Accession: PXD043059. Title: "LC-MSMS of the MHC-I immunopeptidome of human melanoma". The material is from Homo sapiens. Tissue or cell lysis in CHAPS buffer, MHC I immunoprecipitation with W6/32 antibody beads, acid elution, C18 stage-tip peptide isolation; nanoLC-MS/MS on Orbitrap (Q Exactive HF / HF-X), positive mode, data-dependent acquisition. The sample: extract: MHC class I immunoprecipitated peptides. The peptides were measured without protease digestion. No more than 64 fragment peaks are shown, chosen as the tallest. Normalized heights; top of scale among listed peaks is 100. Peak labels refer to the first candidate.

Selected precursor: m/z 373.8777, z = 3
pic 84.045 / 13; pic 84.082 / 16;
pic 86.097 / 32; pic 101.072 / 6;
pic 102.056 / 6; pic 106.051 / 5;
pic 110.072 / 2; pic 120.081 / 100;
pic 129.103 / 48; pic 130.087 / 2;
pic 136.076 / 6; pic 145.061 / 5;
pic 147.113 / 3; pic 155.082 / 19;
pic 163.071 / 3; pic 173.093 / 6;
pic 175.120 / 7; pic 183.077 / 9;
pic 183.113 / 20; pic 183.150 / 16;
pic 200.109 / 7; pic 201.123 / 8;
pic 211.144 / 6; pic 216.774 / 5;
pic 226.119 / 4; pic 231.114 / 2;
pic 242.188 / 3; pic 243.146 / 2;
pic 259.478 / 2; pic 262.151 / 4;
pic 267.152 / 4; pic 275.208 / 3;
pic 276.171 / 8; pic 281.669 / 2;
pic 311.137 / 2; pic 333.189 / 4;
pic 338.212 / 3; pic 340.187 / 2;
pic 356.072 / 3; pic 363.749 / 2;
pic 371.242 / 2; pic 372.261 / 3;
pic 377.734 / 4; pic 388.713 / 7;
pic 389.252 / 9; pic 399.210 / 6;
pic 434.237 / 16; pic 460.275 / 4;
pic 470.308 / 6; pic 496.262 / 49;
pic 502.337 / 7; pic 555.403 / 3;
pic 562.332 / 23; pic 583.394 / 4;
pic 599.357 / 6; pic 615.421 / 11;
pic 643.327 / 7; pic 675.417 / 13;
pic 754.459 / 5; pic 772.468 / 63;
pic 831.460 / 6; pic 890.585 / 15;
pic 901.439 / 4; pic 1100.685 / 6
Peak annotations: 175.120 y(1) | 333.189 y(3) | 434.237 y(4) | 562.332 y(5) | 281.669 y(5)++ | 675.417 y(6) | 338.212 y(6)++ | 772.468 y(7) | 460.275 y(8)++ | 754.459 y(7)-H2O | 377.734 y(7)-H2O++ | 183.077 b(2)-H2O | 102.056 a(1) | 173.093 a(2) | 183.150 internal-PL-CO | 211.144 internal-PL | 242.188 internal-LK | 84.045 immonium E-H2O | 84.082 immonium K-NH3 | 86.097 immonium L/I | 120.081 immonium F
Proposed sequence: EAFPLKTGTR
Probability: 0.99
Modified residues: none
Monoisotopic mass: 1118.6084 Da
Mass error: +2.6 ppm
Intensity explained: 52%
Backbone bonds with an ion: 7 of 9
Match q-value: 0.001
Protein match: LINE-1 retrotransposable element ORF2 protein (O00370)
Location: 649-658
Protein's organism: Homo sapiens
Stretches of unproven order: E1-A2, G8-T9